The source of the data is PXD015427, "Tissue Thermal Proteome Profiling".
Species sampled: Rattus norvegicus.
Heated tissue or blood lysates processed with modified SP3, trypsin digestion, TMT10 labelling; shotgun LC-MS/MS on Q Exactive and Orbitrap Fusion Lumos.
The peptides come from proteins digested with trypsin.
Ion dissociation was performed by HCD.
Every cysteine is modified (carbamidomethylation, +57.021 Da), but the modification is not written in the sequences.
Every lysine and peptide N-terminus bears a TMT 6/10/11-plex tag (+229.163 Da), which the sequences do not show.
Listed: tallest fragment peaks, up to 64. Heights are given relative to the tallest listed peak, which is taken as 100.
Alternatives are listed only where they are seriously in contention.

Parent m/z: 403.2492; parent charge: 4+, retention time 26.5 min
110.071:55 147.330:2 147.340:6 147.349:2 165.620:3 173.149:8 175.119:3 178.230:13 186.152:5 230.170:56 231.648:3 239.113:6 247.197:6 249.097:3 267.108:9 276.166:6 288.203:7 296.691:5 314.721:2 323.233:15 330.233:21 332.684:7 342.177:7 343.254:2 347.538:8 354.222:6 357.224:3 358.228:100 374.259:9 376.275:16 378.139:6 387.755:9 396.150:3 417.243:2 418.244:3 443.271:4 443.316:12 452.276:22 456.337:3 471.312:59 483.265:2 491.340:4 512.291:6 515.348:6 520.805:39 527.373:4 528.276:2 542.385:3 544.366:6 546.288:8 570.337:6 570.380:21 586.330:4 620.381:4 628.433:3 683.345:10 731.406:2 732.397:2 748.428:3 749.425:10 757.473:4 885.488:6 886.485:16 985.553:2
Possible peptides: {"QLVHEELRK": "very strong, 99%"}
Modified residues: only the fixed ones | Explained intensity: 73% | Cleavages seen: 7 of 8 | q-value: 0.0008 | Protein: Serine/threonine-protein kinase MRCK beta (Cdc42bpb, Q7TT49) | Residues: 891-899 | Taxon: Rattus norvegicus | Order not shown by the fragments: L7-R8
Labelled peaks: 376.28 is y1, 323.23 is y3^2+, 387.76 is y4^2+, 452.28 is y5^2+, 520.81 is y6^2+, 347.54 is y6^3+, 570.34 is y7^2+, 358.23 is b1, 471.31 is b2, 570.38 is b3, 354.22 is b4^2+, 483.27 is b6^2+, 515.35 is y2-NH3, 628.43 is y3-NH3, 314.72 is y3-NH3^2+, 757.47 is y4-NH3, 443.27 is y5-H2O^2+, 512.29 is y6-NH3^2+, 330.23 is a1, 443.32 is a2, 542.39 is a3, 239.11 is internal HE-CO, 249.10 is internal HE-H2O, 267.11 is internal HE, 378.14 is internal HEE-H2O, 396.15 is internal HEE, 528.28 is internal EELR, 110.07 is Imm-H, 230.17 is intact tag